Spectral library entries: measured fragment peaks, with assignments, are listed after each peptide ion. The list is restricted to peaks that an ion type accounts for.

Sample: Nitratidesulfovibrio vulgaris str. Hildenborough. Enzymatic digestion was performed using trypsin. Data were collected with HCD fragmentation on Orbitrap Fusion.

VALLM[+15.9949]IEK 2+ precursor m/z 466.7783
(129.103 32%) = y1-H2O
(143.118 74%) = a2
(147.114 16%) = y1
(171.114 50%) = b2
(256.205 19%) = a3
(536.278 16%) = y4
(585.364 28%) = y5-CH4SO
(649.362 25%) = y5
(698.447 59%) = y6-CH4SO
(762.446 100%) = y6
(769.483 27%) = y7-CH4SO
(833.484 30%) = y7
Confidence: 0.99

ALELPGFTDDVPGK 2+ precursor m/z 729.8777
(157.134 48%) = a2
(185.129 81%) = b2
(204.135 5%) = y2
(286.177 4%) = a3
(301.188 46%) = y3
(302.151 3%) = PGF internal
(314.172 72%) = b3
(400.257 10%) = y4
(427.257 5%) = b4
(515.285 4%) = y5
(516.756 31%) = y10²⁺
(518.228 16%) = PGFTD internal
(573.299 5%) = y11²⁺
(633.255 20%) = PGFTDD internal
(878.426 5%) = y8
(935.453 15%) = y9
(1014.495 6%) = y10-H2O
(1032.504 100%) = y10
(1145.584 6%) = y11
Confidence: 0.99

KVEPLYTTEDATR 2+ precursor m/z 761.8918
(175.120 25%) = y1
(228.172 9%) = b2
(340.189 6%) = b3-NH3
(347.204 8%) = y3
(357.215 24%) = b3
(793.373 27%) = y7
(956.436 30%) = y8
(1166.575 100%) = y10
(1295.613 24%) = y11
(1394.677 21%) = y12
Confidence: 0.99

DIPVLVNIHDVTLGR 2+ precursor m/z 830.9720
(197.129 26%) = PV internal
(201.124 19%) = a2
(229.118 6%) = b2
(232.141 7%) = y2
(310.214 31%) = IPV internal
(409.283 8%) = PVLV internal
(425.242 10%) = b4
(538.328 8%) = b5
(618.859 12%) = y11²⁺
(660.373 11%) = y6
(707.912 8%) = y13-H2O²⁺
(716.921 100%) = y13²⁺
(797.429 19%) = y7
(910.520 6%) = y8
(1024.557 57%) = y9
(1123.620 29%) = y10
(1236.710 24%) = y11
Confidence: 0.99